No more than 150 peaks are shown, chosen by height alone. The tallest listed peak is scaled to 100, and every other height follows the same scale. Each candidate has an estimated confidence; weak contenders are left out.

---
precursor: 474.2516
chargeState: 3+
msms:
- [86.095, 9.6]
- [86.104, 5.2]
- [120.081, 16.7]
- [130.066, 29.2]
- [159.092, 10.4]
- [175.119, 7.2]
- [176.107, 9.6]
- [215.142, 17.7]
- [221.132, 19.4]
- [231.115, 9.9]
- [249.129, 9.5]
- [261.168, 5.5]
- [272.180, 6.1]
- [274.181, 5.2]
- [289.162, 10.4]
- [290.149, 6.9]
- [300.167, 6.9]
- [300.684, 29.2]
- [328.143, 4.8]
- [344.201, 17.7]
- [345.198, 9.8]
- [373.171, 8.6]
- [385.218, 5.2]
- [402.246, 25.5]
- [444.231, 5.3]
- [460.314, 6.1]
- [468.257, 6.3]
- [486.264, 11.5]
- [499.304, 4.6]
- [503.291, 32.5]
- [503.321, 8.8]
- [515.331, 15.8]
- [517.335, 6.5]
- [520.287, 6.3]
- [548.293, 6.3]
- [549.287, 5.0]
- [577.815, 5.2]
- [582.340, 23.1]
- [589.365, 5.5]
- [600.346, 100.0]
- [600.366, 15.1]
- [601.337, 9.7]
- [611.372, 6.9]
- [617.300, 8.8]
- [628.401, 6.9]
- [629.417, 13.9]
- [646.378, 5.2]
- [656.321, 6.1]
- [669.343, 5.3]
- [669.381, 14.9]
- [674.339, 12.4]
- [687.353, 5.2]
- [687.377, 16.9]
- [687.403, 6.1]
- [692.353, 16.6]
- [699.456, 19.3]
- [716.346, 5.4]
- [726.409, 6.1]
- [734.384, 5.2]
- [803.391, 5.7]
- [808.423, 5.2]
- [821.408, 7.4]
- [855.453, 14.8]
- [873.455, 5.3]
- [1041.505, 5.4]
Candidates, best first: {"FTLWWSPTINR": "very high, 99%"}
Mods: none | Calculated monoisotopic mass: 1419.7299 Da | Precursor error: +2.1 ppm | Bonds covered: 7 of 10 | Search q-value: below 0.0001 | Organism: Homo sapiens | Residues the ladder does not order: F1-W4
Interpreted peaks: 600.346 = y5+, 503.291 = y4+, 402.246 = y3+, 582.340 = y5-H2O+, 221.132 = a2+, 344.201 = b3-H2O+, 687.377 = y6+, 120.081 = immonium F, 855.453 = y7-H2O+, 486.264 = y4-NH3+, 159.092 = immonium W, 289.162 = y2+, 231.115 = b2-H2O+, 86.095 = immonium L/I, 821.408 = b6+, 175.119 = y1+, 520.287 = a4+, 548.293 = b4+, 803.391 = b6-H2O+, 716.346 = b5-H2O+, 873.455 = y7+, 385.218 = y3-NH3+, 577.815 = y9-H2O++

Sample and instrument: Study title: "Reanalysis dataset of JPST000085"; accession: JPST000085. Organism: Homo sapiens. Conditions of this sample: strain: 585A1 induced pluripotent stem cell line; material: cells. Digested with trypsin. Acquisition instrument: TripleTOF 5600.